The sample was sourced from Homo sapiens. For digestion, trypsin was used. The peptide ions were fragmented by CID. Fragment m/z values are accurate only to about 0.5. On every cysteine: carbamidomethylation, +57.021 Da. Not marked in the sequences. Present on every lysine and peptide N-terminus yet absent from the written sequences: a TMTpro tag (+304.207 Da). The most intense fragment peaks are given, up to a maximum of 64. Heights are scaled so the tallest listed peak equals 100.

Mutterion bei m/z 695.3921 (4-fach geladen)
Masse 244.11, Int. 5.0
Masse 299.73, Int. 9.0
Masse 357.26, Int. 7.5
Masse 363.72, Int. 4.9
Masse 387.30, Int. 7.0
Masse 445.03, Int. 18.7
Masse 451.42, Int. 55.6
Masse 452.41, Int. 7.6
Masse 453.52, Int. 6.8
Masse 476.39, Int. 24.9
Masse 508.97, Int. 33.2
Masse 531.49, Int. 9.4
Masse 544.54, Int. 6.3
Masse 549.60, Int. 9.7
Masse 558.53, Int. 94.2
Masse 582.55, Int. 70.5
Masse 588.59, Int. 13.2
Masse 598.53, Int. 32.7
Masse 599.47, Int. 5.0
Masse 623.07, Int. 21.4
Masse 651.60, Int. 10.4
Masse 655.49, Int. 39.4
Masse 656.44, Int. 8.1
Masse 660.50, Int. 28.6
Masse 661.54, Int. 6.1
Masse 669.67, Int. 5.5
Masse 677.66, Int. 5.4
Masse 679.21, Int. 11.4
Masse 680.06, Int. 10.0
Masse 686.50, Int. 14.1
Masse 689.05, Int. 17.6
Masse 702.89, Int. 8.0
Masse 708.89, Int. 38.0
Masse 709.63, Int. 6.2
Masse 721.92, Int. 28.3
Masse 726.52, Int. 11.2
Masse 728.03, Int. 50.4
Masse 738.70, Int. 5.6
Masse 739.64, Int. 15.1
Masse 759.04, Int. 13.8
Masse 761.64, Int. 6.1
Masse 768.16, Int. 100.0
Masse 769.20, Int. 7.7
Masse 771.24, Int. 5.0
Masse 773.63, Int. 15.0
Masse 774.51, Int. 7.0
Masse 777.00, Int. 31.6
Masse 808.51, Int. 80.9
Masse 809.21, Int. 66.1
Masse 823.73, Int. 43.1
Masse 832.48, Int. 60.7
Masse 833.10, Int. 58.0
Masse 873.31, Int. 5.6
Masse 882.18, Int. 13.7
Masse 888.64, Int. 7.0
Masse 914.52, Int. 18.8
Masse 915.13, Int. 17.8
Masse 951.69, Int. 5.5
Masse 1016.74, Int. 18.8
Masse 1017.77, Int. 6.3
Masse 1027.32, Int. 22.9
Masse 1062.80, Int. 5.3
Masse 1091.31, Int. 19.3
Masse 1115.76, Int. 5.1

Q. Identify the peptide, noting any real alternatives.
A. LLELDQVEGTGRPDPQAGFK
Reliability: 99%
Also possible: n/a

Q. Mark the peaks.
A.
451.42 → y1+
598.53 → y2+
299.73 → y2++
655.49 → y3+
726.52 → y4+
363.72 → y4++
951.69 → y6+
476.39 → y6++
582.55 → y8++
689.05 → y10++
739.64 → y11++
768.16 → y12++
832.48 → y13++
882.18 → y14++
588.59 → y14+++
531.49 → b2+
660.50 → b3+
773.63 → b4+
888.64 → b5+
445.03 → b5++
1016.74 → b6+
1115.76 → b7+
558.53 → b7++
623.07 → b8++
808.51 → b12++
914.52 → b14++
1027.32 → b16++
1062.80 → b17++
1091.31 → b18++
759.04 → y12-H2O++
651.60 → b9++ or y9-H2O++
452.41 → y1+ isotope
599.47 → y2+ isotope
656.44 → y3+ isotope
661.54 → b3+ isotope
774.51 → b4+ isotope
1017.77 → b6+ isotope

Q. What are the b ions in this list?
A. b2, b3, b4, b5, b6, b7, b8, b12, b14, b16, b17 and b18.